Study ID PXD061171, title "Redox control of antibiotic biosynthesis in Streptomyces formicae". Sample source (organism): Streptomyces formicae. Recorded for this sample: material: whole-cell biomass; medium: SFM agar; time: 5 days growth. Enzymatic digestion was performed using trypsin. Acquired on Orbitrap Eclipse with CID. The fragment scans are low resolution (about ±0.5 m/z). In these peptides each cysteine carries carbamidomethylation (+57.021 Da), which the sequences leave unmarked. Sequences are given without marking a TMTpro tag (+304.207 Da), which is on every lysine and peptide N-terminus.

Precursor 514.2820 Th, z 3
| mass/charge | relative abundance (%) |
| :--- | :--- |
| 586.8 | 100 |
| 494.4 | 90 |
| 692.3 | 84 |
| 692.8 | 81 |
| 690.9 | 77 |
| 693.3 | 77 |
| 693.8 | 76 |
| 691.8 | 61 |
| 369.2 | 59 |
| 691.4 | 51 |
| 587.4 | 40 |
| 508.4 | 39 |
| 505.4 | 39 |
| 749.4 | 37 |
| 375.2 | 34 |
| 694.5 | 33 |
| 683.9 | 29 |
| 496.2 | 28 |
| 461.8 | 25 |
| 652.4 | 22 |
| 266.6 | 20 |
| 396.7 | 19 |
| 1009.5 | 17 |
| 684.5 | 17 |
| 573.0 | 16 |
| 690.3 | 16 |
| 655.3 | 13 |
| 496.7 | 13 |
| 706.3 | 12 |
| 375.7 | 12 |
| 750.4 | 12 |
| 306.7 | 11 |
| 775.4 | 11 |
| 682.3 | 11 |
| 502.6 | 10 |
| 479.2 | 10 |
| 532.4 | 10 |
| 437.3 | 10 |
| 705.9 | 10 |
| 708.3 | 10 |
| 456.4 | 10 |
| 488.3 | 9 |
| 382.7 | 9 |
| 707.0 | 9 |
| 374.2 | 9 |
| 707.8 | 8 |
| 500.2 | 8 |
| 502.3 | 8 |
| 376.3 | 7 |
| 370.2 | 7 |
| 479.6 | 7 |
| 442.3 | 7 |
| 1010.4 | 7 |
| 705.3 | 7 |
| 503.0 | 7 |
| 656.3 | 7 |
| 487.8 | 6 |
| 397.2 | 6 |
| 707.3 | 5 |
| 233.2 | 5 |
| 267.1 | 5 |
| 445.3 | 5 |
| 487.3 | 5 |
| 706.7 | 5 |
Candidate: ARPYPPGEHGR, 99%
Formula: C62[13C]7H106N20[15N]2O18
Calculated monoisotopic mass: 1539.8231 Da
Share of listed intensity explained: 32%
Source protein: Small ribosomal subunit protein uS4 (rpsD, A0A291Q476)
Residues: 29-39
Protein's organism: Streptomyces formicae
Precursor neutral mass: 1539.824 Da
Peak assignments: 586.8 (b8^2+), 369.2 (y3), 508.4 (precursor-H2O^3+), 505.4 (y9^2+), 749.4 (y7), 375.2 (y7^2+), 683.9 (b10^2+), 652.4 (y6), 266.6 (b2^2+), 396.7 (b4^2+), 1009.5 (y9), 655.3 (b9^2+), 750.4 (y7 isotope), 775.4 (b4-NH3), 532.4 (b2), 370.2 (y3 isotope), 1010.4 (y9 isotope), 445.3 (b5^2+)